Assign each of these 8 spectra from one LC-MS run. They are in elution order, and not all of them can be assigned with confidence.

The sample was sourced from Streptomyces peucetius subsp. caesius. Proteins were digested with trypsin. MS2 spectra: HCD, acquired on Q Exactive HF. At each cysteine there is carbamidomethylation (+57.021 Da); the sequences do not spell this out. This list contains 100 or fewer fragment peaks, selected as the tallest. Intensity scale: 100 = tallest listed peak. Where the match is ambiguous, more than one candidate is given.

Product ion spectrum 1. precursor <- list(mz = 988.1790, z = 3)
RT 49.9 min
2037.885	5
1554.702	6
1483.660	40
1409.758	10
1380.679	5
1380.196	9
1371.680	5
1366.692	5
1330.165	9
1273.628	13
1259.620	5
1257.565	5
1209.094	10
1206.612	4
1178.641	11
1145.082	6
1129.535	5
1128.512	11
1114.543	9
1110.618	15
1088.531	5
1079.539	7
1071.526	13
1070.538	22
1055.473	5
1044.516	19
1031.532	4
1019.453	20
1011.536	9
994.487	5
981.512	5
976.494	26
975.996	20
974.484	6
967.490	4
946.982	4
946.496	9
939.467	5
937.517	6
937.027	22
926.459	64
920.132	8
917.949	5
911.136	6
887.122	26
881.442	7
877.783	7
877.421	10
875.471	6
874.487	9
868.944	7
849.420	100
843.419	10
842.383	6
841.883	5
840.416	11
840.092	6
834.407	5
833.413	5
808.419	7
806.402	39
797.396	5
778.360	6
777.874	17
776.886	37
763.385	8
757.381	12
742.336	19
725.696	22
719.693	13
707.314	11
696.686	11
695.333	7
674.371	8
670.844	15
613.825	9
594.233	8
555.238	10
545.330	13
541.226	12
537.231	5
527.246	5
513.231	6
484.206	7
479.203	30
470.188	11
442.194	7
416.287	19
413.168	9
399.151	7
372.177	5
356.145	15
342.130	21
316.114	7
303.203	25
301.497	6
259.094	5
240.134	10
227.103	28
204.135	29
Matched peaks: 204.135 -> y2, 303.203 -> y3, 372.177 -> int LEE, 416.287 -> y4, 545.330 -> y5, 613.825 -> b11^2+, 670.844 -> b12^2+, 674.371 -> y6, 776.886 -> b14^2+, 868.944 -> b16^2+, 874.487 -> y8, 917.949 -> b17-NH3^2+, 926.459 -> b17^2+, 946.496 -> y17^2+, 975.996 -> b18^2+, 976.494 -> b18^2+ isotope, 1011.536 -> y9, 1044.516 -> b19^2+, 1070.538 -> b10, 1110.618 -> y10, 1209.094 -> b22^2+, 1273.628 -> b23^2+, 1330.165 -> b24^2+, 1409.758 -> y13
Proposed sequence: RAGHTVIGYDRNPDLADVHSLEELVGK picked at isotope +1
Conf.: 99%
Also possible: nothing close
Theoretical neutral mass: 2960.5104 Da; Bond coverage: 13 of 26

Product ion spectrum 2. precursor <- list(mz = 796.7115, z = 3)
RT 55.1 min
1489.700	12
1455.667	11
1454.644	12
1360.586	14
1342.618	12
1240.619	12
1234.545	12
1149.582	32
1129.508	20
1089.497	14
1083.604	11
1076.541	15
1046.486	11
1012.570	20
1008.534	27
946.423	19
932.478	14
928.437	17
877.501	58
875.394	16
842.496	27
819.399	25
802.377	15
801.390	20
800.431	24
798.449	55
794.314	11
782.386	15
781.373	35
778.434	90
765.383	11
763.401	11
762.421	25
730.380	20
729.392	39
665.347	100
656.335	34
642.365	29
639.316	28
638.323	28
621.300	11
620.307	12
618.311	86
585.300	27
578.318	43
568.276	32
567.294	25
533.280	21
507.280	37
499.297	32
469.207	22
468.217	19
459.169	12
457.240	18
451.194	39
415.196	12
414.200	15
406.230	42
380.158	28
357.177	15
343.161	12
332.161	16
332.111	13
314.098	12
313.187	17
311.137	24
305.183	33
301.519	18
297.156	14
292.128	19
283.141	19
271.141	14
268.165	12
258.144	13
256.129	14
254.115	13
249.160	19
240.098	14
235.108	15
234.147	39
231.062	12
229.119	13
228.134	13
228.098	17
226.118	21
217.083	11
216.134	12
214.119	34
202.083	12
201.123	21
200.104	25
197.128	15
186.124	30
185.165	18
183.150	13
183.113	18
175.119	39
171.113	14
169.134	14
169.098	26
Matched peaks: 216.134 -> y2-H2O, 228.134 -> b3, 234.147 -> y2, 305.183 -> y3, 357.177 -> b4, 468.217 -> b5-NH3, 618.311 -> y6, 781.373 -> y7, 875.394 -> b9, 928.437 -> y8, 946.423 -> b10, 1129.508 -> y10, 1240.619 -> b13-H2O, 1342.618 -> y12
Proposed sequence: AGVEQADGFAVNVSNFYPTDASK picked at isotope +1
Conf.: 95%
Also possible: nothing close
Theoretical neutral mass: 2386.1077 Da; Bond coverage: 11 of 22

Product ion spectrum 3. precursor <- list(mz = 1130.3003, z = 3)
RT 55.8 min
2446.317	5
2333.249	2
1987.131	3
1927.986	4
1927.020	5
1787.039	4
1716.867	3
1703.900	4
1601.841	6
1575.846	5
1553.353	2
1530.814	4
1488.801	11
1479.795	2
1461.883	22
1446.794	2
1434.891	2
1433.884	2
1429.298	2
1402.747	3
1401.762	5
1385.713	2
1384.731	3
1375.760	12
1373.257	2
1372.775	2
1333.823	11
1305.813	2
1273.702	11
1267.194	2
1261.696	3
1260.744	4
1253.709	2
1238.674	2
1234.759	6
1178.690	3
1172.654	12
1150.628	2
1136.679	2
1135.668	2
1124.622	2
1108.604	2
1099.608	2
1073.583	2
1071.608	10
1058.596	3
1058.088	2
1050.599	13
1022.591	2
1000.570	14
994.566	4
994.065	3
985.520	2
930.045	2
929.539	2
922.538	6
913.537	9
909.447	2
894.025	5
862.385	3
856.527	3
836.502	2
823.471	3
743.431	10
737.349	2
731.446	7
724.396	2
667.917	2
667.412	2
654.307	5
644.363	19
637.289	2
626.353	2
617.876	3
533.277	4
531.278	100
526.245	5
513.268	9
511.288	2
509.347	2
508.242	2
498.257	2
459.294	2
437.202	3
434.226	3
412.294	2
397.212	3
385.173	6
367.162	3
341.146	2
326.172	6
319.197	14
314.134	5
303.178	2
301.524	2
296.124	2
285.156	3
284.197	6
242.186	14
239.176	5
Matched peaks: 242.186 -> int IK, 284.197 -> b3, 296.124 -> int PDT-H2O, 314.134 -> int PDT, 319.197 -> y3, 326.172 -> int PLD, 385.173 -> int PDTA, 397.212 -> int PLDA, 412.294 -> b4, 434.226 -> y4, 509.347 -> b5, 513.268 -> y5-H2O, 531.278 -> y5, 617.876 -> b11^2+, 626.353 -> y6-H2O, 644.363 -> y6, 654.307 -> int PLDAEQ, 667.412 -> b12^2+, 667.917 -> b12^2+ isotope, 724.396 -> int PLEDRI, 731.446 -> b13^2+, 743.431 -> y7, 836.502 -> b15^2+, 894.025 -> b16^2+, 913.537 -> y9, 929.539 -> b17^2+, 930.045 -> b17^2+ isotope, 994.065 -> b18^2+, 994.566 -> b18^2+ isotope, 1000.570 -> y10, 1022.591 -> b9, 1058.088 -> b19^2+, 1058.596 -> b19^2+ isotope, 1071.608 -> y11, 1099.608 -> b20-H2O^2+, 1150.628 -> b21-NH3^2+, 1172.654 -> y12, 1234.759 -> b11, 1261.696 -> y24^2+, 1273.702 -> y13, 1333.823 -> b12, 1372.775 -> b26^2+, 1384.731 -> y14-NH3, 1401.762 -> y14, 1429.298 -> b27^2+, 1433.884 -> a13, 1434.891 -> a13 isotope, 1461.883 -> b13, 1479.795 -> y28-H2O^2+, 1488.801 -> y28^2+, 1530.814 -> y15, 1601.841 -> y16, 1716.867 -> y17, 1787.039 -> b16, 1927.020 -> y19, 1987.131 -> b18
Proposed sequence: VAIKPLEDRIVVQPLDAEQTTASGLVIPDTAK picked at isotope +1
Conf.: 99%
Also possible: nothing close
Theoretical neutral mass: 3386.8661 Da; Bond coverage: 22 of 31

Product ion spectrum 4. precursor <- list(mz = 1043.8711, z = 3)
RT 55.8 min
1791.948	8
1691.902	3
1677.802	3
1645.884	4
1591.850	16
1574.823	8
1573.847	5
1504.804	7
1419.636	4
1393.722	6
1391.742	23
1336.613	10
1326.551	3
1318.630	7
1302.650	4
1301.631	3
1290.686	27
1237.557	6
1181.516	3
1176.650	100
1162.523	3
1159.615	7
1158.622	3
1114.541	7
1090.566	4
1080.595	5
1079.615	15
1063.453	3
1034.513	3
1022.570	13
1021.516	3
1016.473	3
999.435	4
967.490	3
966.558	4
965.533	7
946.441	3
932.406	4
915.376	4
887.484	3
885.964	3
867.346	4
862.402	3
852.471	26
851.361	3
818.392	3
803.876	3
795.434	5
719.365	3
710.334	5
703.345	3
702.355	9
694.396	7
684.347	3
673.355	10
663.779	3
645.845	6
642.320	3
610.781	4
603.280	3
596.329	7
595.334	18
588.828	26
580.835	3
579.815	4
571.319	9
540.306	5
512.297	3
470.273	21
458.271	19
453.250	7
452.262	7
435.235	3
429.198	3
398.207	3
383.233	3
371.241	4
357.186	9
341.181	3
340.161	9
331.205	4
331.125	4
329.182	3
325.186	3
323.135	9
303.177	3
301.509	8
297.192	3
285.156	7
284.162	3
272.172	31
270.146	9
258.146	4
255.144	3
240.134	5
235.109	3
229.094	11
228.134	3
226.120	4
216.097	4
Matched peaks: 216.097 -> int TN, 228.134 -> int GGL, 229.094 -> b2, 240.134 -> int TGV-H2O, 255.144 -> y2-NH3, 258.146 -> int TGV, 272.172 -> y2, 284.162 -> int SVP, 285.156 -> int GGLG, 325.186 -> int PGGL, 329.182 -> int LTN, 340.161 -> b3-NH3, 357.186 -> b3, 371.241 -> y3, 452.262 -> b4-H2O, 453.250 -> b4-NH3, 458.271 -> y4, 470.273 -> b4, 540.306 -> y11^2+, 571.319 -> b5, 579.815 -> y12-H2O^2+, 588.828 -> y12^2+, 595.334 -> y5, 645.845 -> y13^2+, 684.347 -> b6-H2O, 694.396 -> y6, 702.355 -> b6, 710.334 -> b13-H2O^2+, 795.434 -> y7, 803.876 -> b15-NH3^2+, 852.471 -> y8, 887.484 -> y18-H2O^2+, 915.376 -> b8-NH3, 932.406 -> b8, 965.533 -> y20-H2O^2+, 1016.473 -> b19-NH3^2+, 1022.570 -> y10, 1079.615 -> y11, 1158.622 -> y12-H2O, 1159.615 -> y12-NH3, 1162.523 -> b10-H2O, 1176.650 -> y12, 1237.557 -> b11, 1290.686 -> y13, 1318.630 -> b12-H2O, 1336.613 -> b12, 1391.742 -> y14, 1419.636 -> b13-H2O, 1504.804 -> y15, 1573.847 -> y16-H2O, 1574.823 -> y16-NH3, 1591.850 -> y16, 1791.948 -> y18
Proposed sequence: NNKLTMDDFTGVTVSLTNPGGLGTVHSVPR picked at isotope +2
Conf.: 99%
Also possible: nothing close
Theoretical neutral mass: 3126.5768 Da; Bond coverage: 22 of 29

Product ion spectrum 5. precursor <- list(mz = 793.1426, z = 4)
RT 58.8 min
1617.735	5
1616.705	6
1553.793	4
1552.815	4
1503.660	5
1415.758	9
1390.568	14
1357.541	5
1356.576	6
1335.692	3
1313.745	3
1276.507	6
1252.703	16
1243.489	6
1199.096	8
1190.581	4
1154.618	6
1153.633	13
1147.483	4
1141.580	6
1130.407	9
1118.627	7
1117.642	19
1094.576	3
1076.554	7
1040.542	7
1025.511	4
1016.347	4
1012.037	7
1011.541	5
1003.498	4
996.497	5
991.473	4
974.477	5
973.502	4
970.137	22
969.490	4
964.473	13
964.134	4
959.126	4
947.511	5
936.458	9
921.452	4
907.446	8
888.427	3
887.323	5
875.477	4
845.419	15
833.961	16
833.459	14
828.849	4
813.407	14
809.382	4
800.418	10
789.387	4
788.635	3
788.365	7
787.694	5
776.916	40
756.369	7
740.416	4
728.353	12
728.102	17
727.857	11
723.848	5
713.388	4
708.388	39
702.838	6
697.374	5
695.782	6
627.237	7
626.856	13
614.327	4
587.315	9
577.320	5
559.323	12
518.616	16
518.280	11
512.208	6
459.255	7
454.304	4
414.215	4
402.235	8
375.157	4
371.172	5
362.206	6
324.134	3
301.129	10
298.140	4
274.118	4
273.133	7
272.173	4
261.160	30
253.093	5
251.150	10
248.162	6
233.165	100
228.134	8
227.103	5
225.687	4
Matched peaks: 227.103 -> int PE, 228.134 -> int NI, 233.165 -> a2, 248.162 -> y2, 251.150 -> int LH, 253.093 -> int HD, 261.160 -> b2, 273.133 -> int HY-CO, 301.129 -> int HY, 362.206 -> b3, 402.235 -> y4, 414.215 -> int LHY, 459.255 -> y5, 518.280 -> y15^3+, 518.616 -> y15^3+ isotope, 577.320 -> y12^2+, 587.315 -> y7, 626.856 -> y13^2+, 695.782 -> b12^2+, 708.388 -> y14^2+, 727.857 -> y27^4+, 728.102 -> y27^4+ isotope, 728.353 -> y27^4+ 2nd isotope, 776.916 -> y15^2+, 788.635 -> precursor-NH3^4+, 813.407 -> y9, 833.459 -> y16^2+, 833.961 -> y16^2+ isotope, 845.419 -> y23^3+, 888.427 -> y24^3+, 907.446 -> y25^3+, 936.458 -> y26^3+, 970.137 -> y27^3+, 974.477 -> b27^3+, 1011.541 -> y19^2+, 1012.037 -> y19^2+ isotope, 1040.542 -> y11, 1141.580 -> y21^2+, 1147.483 -> b10, 1153.633 -> y12, 1190.581 -> y22-NH3^2+, 1199.096 -> y22^2+, 1252.703 -> y13, 1276.507 -> b11, 1390.568 -> b12, 1415.758 -> y14, 1503.660 -> b13, 1552.815 -> y15, 1616.705 -> b14
Proposed sequence: FITSGEHDMEENILHYVLARPEGAGPGTK picked at isotope +1
Conf.: 99%
Also possible: nothing close
Theoretical neutral mass: 3167.5346 Da; Bond coverage: 21 of 28

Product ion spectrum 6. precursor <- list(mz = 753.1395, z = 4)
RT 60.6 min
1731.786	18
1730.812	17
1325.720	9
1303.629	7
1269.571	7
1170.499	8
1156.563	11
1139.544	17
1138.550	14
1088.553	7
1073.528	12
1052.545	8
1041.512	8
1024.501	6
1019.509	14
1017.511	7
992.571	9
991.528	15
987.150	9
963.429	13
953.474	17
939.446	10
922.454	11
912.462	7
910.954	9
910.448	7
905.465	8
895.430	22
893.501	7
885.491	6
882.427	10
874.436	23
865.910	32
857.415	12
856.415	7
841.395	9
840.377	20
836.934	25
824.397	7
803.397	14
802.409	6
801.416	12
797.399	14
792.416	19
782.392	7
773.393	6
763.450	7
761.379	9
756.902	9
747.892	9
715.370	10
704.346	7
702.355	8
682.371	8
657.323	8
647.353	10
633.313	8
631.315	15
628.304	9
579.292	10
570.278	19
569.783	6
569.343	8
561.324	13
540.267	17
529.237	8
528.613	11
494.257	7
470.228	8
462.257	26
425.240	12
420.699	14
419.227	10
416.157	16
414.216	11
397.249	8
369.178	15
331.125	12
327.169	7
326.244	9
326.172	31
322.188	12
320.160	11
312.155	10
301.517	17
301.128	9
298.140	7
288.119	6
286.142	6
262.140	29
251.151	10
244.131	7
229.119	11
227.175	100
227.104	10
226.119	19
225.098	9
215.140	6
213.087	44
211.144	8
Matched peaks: 227.175 -> b2, 244.131 -> y2-H2O, 262.140 -> y2, 312.155 -> int VPD, 326.172 -> int PDI, 326.244 -> b3, 331.125 -> int ESGG, 414.216 -> int YHL, 416.157 -> int DYH, 425.240 -> int IVPD, 462.257 -> y4, 529.237 -> int DYHL, 540.267 -> int PDIVD, 561.324 -> y5, 569.783 -> y10-H2O^2+, 570.278 -> y10-NH3^2+, 824.397 -> y22^3+, 865.910 -> y16^2+, 905.465 -> y8, 922.454 -> y17^2+, 1019.509 -> y9, 1052.545 -> b19^2+, 1138.550 -> y10-H2O, 1139.544 -> y10-NH3, 1156.563 -> y10, 1303.629 -> y11, 1730.812 -> y16
Proposed sequence: IIVPDIVDYHLPESGGFHNCAIVSIDK picked at isotope +1
Conf.: 90%
Also possible: nothing close
Theoretical neutral mass: 3007.5113 Da; Bond coverage: 12 of 26

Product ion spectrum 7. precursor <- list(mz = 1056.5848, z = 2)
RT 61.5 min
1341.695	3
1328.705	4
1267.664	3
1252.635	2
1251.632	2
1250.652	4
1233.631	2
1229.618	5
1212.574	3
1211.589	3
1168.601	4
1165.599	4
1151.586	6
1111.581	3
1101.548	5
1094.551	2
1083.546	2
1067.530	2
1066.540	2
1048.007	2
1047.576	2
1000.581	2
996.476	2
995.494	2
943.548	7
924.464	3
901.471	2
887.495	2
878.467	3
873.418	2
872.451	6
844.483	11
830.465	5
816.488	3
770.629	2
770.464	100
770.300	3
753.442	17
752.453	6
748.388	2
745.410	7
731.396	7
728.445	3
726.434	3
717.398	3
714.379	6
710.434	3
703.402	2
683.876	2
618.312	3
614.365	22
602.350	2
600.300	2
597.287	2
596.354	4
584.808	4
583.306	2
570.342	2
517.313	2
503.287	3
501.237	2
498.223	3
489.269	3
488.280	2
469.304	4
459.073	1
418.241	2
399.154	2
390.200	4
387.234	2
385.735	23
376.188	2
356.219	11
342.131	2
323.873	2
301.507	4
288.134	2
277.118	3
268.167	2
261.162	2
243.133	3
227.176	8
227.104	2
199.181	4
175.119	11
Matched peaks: 175.119 -> y1, 199.181 -> a2, 227.104 -> int PE, 227.176 -> b2, 243.133 -> int LE, 261.162 -> int LF, 277.118 -> int FE, 342.131 -> int PED, 356.219 -> b3, 376.188 -> int FEV, 390.200 -> int ELF, 399.154 -> int GPED, 418.241 -> y4, 469.304 -> b4, 489.269 -> int LFEV, 503.287 -> int LELF, 517.313 -> y5, 584.808 -> y11^2+, 596.354 -> int PRVTAA, 683.876 -> y13^2+, 745.410 -> b6, 748.388 -> y14^2+, 752.453 -> y7-H2O, 753.442 -> y7-NH3, 770.464 -> y7, 816.488 -> a7, 844.483 -> b7, 878.467 -> y16^2+, 943.548 -> b8, 1000.581 -> b9, 1047.576 -> precursor-NH3^2+, 1094.551 -> y10-NH3, 1111.581 -> y10, 1151.586 -> y11-NH3, 1168.601 -> y11, 1250.652 -> y12-NH3, 1267.664 -> y12, 1341.695 -> b12
Proposed sequence: LLELFEVVGPEDPRVTAAR picked at isotope +1
Conf.: 99%
Also possible: nothing close
Theoretical neutral mass: 2110.1423 Da; Bond coverage: 12 of 18

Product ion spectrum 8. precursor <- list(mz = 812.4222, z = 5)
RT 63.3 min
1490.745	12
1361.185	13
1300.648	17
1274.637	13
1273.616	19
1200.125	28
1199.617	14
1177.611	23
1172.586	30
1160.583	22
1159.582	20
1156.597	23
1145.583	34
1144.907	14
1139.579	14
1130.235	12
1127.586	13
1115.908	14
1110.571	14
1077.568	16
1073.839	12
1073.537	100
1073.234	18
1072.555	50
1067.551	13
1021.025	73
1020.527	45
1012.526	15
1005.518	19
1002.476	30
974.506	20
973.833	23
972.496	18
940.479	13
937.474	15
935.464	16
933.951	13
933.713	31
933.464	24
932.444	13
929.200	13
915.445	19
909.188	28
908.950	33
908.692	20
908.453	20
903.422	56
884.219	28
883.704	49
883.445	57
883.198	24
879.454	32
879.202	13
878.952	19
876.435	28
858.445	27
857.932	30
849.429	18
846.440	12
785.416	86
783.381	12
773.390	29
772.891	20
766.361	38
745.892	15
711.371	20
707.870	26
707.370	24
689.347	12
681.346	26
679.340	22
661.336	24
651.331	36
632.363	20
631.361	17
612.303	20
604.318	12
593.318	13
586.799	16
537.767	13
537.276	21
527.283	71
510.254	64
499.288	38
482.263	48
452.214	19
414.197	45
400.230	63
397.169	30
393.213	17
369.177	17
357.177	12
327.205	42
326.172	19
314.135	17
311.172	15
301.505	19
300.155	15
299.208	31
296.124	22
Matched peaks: 296.124 -> int PSE-H2O, 300.155 -> b3, 314.135 -> int PSE, 326.172 -> y6^2+, 357.177 -> int IEN, 397.169 -> b4-NH3, 400.230 -> y4, 414.197 -> b4, 452.214 -> y8^2+, 499.288 -> a5, 510.254 -> b5-NH3, 527.283 -> b5, 586.799 -> y11^2+, 651.331 -> y6, 707.370 -> y13^2+, 707.870 -> y13^2+ isotope, 711.371 -> b7, 766.361 -> y7, 772.891 -> y14^2+, 773.390 -> y14^2+ isotope, 849.429 -> y16-NH3^2+, 857.932 -> y16^2+, 903.422 -> y8, 915.445 -> y17^2+, 940.479 -> y27^3+, 1002.476 -> y9, 1020.527 -> y19^2+, 1021.025 -> y19^2+ isotope, 1073.537 -> y10, 1115.908 -> y33^3+, 1127.586 -> y21^2+, 1144.907 -> y34^3+, 1172.586 -> y11, 1199.617 -> y23^2+, 1200.125 -> b25^2+, 1300.648 -> y12
Proposed sequence: GIENIPSEGGALVVANHSGTLPLDGLMLQVAVHDNHPAGR picked at isotope +2
Conf.: 55%
Also possible: GIENIPSEGGALVVAN(+0.98)HSGTLPLDGLMLQVAVHDNHPAGR picked at isotope +1 (prob. 40%)
The 1 Da shift has two readings: isotope or deamidation.